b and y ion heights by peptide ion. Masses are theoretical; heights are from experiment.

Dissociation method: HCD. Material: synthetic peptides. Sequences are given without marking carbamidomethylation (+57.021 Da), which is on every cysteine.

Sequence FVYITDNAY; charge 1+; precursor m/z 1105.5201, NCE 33
182.0812 / 2 [y1]
247.1441 / 100 [b2]
253.1183 / 3 [y2]
410.2074 / 70 [b3]
523.2915 / 5 [b4]
583.2358 / 1 [y5]
624.3392 / 3 [b5]
739.3661 / 2 [b6]
924.4462 / 2 [b8]

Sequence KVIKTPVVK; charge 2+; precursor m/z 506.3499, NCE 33
147.1128 / 90 [y1]
228.1707 / 24 [b2]
246.1812 / 32 [y2]
341.2547 / 11 [b3]
383.7629 / 8 [b7 2+]
392.7682 / 8 [y7 2+]
433.2971 / 5 [b8 2+]
442.3024 / 74 [y4]
469.3497 / 5 [b4]
543.3501 / 32 [y5]
570.3973 / 8 [b5]
671.4450 / 42 [y6]
766.5186 / 26 [b7]
784.5291 / 100 [y7]
865.5870 / 24 [b8]
883.5975 / 42 [y8]

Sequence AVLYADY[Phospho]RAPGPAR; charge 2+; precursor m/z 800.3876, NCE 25
171.1128 / 13 [b2]
175.1190 / 21 [y1]
284.1969 / 32 [b3]
343.2088 / 9 [y3]
447.2602 / 7 [b4]
484.2291 / 100 [y8 2+]
497.2831 / 53 [y5]
577.2611 / 11 [y10 2+]
633.3243 / 19 [b6]
658.7928 / 31 [y11 2+]
715.3348 / 63 [y12 2+]
764.8690 / 8 [y13 2+]
967.4509 / 54 [y8]
1032.4551 / 11 [b8]
1082.4779 / 12 [y9]
1103.4922 / 40 [b9]
1153.5150 / 24 [y10]
1257.5664 / 11 [b11]
1425.6562 / 11 [b13]

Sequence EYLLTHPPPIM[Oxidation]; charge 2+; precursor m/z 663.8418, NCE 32
166.0532 / 100 [y1]
279.1373 / 14 [y2]
293.1132 / 25 [b2]
376.1901 / 10 [y3]
406.1973 / 5 [b3]
473.2428 / 15 [y4]
570.2956 / 68 [y5]
707.3545 / 7 [y6]
808.4022 / 12 [y7]
921.4863 / 11 [y8]
1034.5703 / 13 [y9]
1161.6302 / 11 [b10]

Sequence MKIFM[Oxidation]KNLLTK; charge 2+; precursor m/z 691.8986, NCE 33
147.1128 / 71 [y1]
248.1605 / 86 [y2]
260.1427 / 100 [b2]
361.2445 / 21 [y3]
373.2268 / 100 [b3]
520.2952 / 14 [b4]
562.3308 / 43 [y9 2+]
588.3715 / 21 [y5]
626.3783 / 29 [y10 2+]
716.4665 / 29 [y6]
795.4255 / 7 [b6]
863.5019 / 29 [y7]
1010.5703 / 79 [y8]
1022.5526 / 7 [b8]
1123.6544 / 43 [y9]
1135.6366 / 14 [b9]

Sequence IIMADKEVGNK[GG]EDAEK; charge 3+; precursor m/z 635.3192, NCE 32
147.1128 / 10 [y1]
227.1754 / 27 [b2]
276.1554 / 5 [y2]
347.1925 / 12 [y3]
358.2159 / 2 [b3]
417.2036 / 1 [y6 2+]
462.2195 / 9 [y4]
474.2251 / 1 [y7 2+]
502.7358 / 1 [y8 2+]
544.2800 / 2 [b5]
591.2620 / 11 [y5]
680.8388 / 17 [y11 2+]
738.3522 / 15 [y12 2+]
773.8708 / 30 [y13 2+]
779.3825 / 1 [b13 2+]
801.4175 / 2 [b7]
833.4000 / 6 [y6]
839.3911 / 100 [y14 2+]
895.9331 / 23 [y15 2+]
900.4859 / 1 [b8]
947.4429 / 6 [y7]
1004.4644 / 38 [y8]
1103.5327 / 26 [y9]
1232.5753 / 16 [y10]
1360.6703 / 2 [y11]
1475.6973 / 2 [y12]
1546.7344 / 1 [y13]

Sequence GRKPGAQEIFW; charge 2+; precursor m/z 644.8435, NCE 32
205.0972 / 72 [y1]
214.1299 / 12 [b2]
342.2248 / 16 [b3]
348.2010 / 11 [b7 2+]
352.1656 / 89 [y2]
412.7223 / 94 [b8 2+]
469.2643 / 90 [b9 2+]
496.2990 / 5 [b5]
542.7985 / 44 [b10 2+]
567.3362 / 12 [b6]
695.3947 / 20 [b7]
824.4373 / 100 [b8]
937.5214 / 79 [b9]
947.4622 / 5 [y8]
1075.5571 / 2 [y9]
1084.5898 / 39 [b10]

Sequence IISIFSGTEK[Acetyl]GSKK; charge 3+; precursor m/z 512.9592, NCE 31
147.1128 / 6 [y1]
227.1754 / 21 [b2]
314.2074 / 5 [b3]
362.2398 / 1 [y3]
419.2613 / 7 [y4]
438.7429 / 7 [y8 2+]
482.2589 / 22 [y9 2+]
555.7931 / 84 [y10 2+]
589.3668 / 10 [y5]
612.3351 / 13 [y11 2+]
655.8512 / 100 [y12 2+]
712.3932 / 22 [y13 2+]
718.4134 / 8 [b7]
819.4611 / 8 [b8]
876.4785 / 34 [y8]
963.5106 / 54 [y9]
1110.5790 / 55 [y10]
1223.6631 / 1 [y11]

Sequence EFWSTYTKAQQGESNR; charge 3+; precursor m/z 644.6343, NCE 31
175.1190 / 7 [y1]
277.1183 / 22 [b2]
376.1939 / 18 [y3]
463.1976 / 5 [b3]
505.2365 / 9 [y4]
509.2572 / 30 [y9 2+]
559.7811 / 42 [y10 2+]
562.2579 / 49 [y5]
641.3127 / 61 [y11 2+]
690.3165 / 38 [y6]
691.8366 / 56 [y12 2+]
735.3526 / 100 [y13 2+]
818.3751 / 42 [y7]
828.3923 / 61 [y14 2+]
889.4122 / 84 [y8]
1017.5072 / 25 [y9]
1118.5549 / 20 [y10]

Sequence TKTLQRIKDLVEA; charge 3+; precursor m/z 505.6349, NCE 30
219.0975 / 16 [y2]
230.1499 / 45 [b2]
318.1660 / 4 [y3]
331.1976 / 7 [b3]
444.2816 / 2 [b4]
472.2822 / 6 [y8 2+]
485.3138 / 5 [b8 2+]
536.3115 / 4 [y9 2+]
542.8273 / 16 [b9 2+]
592.8535 / 13 [y10 2+]
599.3693 / 52 [b10 2+]
643.3774 / 100 [y11 2+]
648.9036 / 85 [b11 2+]
707.4248 / 11 [y12 2+]
713.4248 / 47 [b12 2+]
1197.7313 / 4 [b10]

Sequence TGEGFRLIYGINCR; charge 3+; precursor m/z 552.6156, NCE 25
159.0764 / 32 [b2]
175.1190 / 1 [y1]
281.6419 / 2 [y4 2+]
288.1190 / 12 [b3]
310.1527 / 2 [y5 2+]
324.6586 / 3 [b6 2+]
335.1496 / 2 [y2]
345.1405 / 2 [b4]
381.2007 / 13 [b7 2+]
391.6843 / 22 [y6 2+]
437.7427 / 9 [b8 2+]
449.1925 / 24 [y3]
519.2744 / 3 [b9 2+]
547.7851 / 3 [b10 2+]
562.2766 / 11 [y4]
582.8190 / 7 [y9 2+]
619.2980 / 55 [y5]
648.3100 / 3 [b6]
656.3531 / 11 [y10 2+]
684.8639 / 100 [y11 2+]
741.3639 / 1 [b13 2+]
749.3852 / 84 [y12 2+]
761.3940 / 22 [b7]
777.8959 / 78 [y13 2+]
782.3614 / 59 [y6]
874.4781 / 25 [b8]
895.4454 / 3 [y7]
1008.5295 / 1 [y8]
1037.5415 / 4 [b9]
1094.5629 / 5 [b10]

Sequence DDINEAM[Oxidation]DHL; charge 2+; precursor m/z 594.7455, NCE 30
132.1019 / 38 [y1]
231.0612 / 48 [b2]
269.1608 / 16 [y2]
344.1452 / 25 [b3]
384.1878 / 11 [y3]
479.7186 / 10 [y8 2+]
531.2231 / 16 [y4]
602.2603 / 59 [y5]
731.3029 / 36 [y6]
845.3458 / 100 [y7]
958.4299 / 11 [y8]

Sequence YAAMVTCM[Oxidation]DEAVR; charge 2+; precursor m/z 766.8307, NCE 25
175.1190 / 11 [y1]
235.1077 / 21 [b2]
274.1874 / 4 [y2]
306.1448 / 47 [b3]
345.2245 / 3 [y3]
437.1853 / 19 [b4]
474.2671 / 2 [y4]
499.2075 / 9 [y8 2+]
536.2537 / 14 [b5]
548.7417 / 9 [y9 2+]
589.2940 / 4 [y5]
614.2620 / 10 [y10 2+]
637.3014 / 2 [b6]
649.7805 / 17 [y11 2+]
685.2991 / 2 [y12 2+]
736.3294 / 7 [y6]
896.3600 / 24 [y7]
997.4077 / 100 [y8]
1096.4762 / 50 [y9]
1227.5166 / 21 [y10]
1298.5537 / 15 [y11]

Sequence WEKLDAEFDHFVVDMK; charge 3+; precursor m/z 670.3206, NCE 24
147.1128 / 8 [y1]
278.1533 / 66 [y2]
279.1577 / 7 [b4 2+]
316.1292 / 13 [b2]
438.2258 / 6 [y7 2+]
557.3082 / 10 [b4]
569.2735 / 6 [y9 2+]
591.3171 / 5 [y5]
636.2882 / 8 [b10 2+]
669.3134 / 8 [y11 2+]
672.3351 / 6 [b5]
709.8224 / 8 [b11 2+]
726.8268 / 10 [y12 2+]
738.3855 / 7 [y6]
759.3566 / 13 [b12 2+]
783.3689 / 19 [y13 2+]
808.8908 / 11 [b13 2+]
847.4163 / 35 [y14 2+]
866.4043 / 100 [b14 2+]
875.4444 / 2 [y7]
911.9376 / 11 [y15 2+]
931.9246 / 8 [b15 2+]
1134.5103 / 5 [b9]